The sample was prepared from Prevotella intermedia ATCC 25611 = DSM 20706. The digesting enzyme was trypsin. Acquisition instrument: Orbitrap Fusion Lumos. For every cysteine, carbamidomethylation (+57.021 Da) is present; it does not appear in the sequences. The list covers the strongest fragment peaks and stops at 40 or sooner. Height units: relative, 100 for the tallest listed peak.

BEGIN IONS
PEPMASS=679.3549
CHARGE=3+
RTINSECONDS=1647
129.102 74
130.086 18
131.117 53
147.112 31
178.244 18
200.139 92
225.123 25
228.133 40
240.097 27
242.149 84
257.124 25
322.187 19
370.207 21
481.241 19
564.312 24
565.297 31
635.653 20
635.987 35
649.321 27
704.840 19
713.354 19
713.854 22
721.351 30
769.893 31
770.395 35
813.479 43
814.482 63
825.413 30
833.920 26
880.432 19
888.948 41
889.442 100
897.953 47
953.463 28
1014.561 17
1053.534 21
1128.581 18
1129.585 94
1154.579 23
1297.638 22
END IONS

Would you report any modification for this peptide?
Yes, record methylation on E7.

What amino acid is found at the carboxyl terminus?
The residue is lysine (K).

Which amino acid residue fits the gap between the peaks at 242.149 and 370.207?
They sit 128.058 apart, and that matches glutamine (Q) (residue mass 128.059).

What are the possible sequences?
LQQQLQE[+14.0157]TGFKGEEMKK, highly likely, 90%

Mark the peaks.
ion	m/z
y15-NH3^2+	889.442
b2	242.149
y1-H2O	129.102
y15^2+	897.953
y15-H2O^2+	888.948
y13^2+ iso1	770.395
y13^2+	769.893
y1	147.112
y14-NH3^2+	825.413
y6	721.351
y16-NH3^2+	953.463
y11^2+	649.321
y14^2+	833.920
int. QQ	257.124
b2-NH3	225.123
y10	1154.579
y12^2+ iso1	713.854
y11	1297.638
y9	1053.534
b3	370.207
y12^2+	713.354
y12-NH3^2+	704.840
b4-NH3	481.241
y1-NH3	130.086

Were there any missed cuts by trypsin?
Total missed: 2 (after K11 and K16).

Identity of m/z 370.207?
That peak, m/z 370.207, is b3: the first 3 residues (LQQ), charge 1+.

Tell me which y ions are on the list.
y1, y6, y9, y10, y11, y12, y13, y14 and y15.

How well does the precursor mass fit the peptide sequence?
The m/z should be 679.3542 in theory, so the error is +1.0 ppm.